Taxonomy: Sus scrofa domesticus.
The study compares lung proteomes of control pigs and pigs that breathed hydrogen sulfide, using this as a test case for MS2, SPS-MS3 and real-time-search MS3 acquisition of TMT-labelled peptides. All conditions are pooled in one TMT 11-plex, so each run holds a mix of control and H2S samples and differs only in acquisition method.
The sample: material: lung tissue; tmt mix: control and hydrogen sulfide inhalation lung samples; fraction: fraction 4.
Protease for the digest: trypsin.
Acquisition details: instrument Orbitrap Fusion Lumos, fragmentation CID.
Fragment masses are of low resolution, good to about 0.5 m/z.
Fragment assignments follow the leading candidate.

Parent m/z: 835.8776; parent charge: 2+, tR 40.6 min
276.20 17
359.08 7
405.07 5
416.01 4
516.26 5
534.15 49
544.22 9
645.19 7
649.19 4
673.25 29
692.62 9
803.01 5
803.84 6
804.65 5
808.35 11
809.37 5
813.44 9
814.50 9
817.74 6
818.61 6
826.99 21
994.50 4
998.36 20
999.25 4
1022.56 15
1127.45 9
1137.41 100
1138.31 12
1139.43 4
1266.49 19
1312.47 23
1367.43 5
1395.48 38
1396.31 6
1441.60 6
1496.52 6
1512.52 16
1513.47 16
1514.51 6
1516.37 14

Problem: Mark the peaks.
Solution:
276.20,y_2 +TR
405.07,y_3 +E
534.15,y_4 +E
649.19,y_5 +D
998.36,y_7 +YW
1127.45,y_8 +E
1312.47,y_10 +GQ
359.08,b_1 +(tmt)-E
544.22,b_3 +GQ
673.25,b_4 +E
1022.56,b_6 +YW
1137.41,b_7 +D
1266.49,b_8 +E
1395.48,b_9 +E
1496.52,b_10 +T
645.19,a_4
808.35,a_5
994.50,a_6
826.99,p-H2O++
999.25,y_7 M+1
1138.31,b_7 M+1
1396.31,b_9 M+1

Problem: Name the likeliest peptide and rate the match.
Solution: (tmt)-EGQEYWDEETR, probability 99%